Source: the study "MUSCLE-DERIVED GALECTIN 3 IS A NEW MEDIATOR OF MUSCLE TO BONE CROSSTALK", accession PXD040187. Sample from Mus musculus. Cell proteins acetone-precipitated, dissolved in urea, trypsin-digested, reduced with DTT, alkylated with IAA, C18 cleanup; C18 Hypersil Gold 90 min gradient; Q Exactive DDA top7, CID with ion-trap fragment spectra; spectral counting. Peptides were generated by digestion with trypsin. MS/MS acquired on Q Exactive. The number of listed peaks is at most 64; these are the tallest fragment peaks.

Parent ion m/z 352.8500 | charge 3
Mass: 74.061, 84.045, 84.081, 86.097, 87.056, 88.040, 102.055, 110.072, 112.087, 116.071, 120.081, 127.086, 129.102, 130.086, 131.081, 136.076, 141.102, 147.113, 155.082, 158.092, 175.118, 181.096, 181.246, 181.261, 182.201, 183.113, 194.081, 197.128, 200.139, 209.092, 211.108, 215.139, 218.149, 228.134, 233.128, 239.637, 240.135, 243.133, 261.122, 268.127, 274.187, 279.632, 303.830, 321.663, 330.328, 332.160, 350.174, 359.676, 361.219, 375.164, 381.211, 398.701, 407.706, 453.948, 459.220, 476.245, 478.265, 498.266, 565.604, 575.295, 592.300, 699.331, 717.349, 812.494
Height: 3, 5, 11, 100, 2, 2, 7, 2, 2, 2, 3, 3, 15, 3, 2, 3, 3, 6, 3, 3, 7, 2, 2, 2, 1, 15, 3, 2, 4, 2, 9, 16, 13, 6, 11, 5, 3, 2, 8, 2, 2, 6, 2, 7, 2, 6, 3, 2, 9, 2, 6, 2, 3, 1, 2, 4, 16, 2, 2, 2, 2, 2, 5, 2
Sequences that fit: no confident match